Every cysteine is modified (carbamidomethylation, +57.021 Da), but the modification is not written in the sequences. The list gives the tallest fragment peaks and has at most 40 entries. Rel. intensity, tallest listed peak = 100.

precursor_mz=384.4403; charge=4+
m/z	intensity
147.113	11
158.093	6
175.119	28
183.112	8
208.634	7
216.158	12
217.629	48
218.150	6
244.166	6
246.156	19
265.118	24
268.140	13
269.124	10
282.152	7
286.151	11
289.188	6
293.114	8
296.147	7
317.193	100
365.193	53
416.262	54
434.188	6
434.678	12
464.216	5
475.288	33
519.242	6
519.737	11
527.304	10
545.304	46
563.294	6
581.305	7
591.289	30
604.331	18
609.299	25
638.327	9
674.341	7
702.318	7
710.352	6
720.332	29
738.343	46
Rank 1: no peptide assigned

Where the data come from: The sample derives from Bos taurus. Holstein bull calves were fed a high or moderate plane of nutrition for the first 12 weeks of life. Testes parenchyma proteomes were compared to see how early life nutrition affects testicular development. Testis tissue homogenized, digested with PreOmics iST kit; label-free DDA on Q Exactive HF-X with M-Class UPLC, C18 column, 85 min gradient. Experimental condition: material: testes parenchyma. Peptides were produced with trypsin as the protease. MS2 fragmentation method: HCD.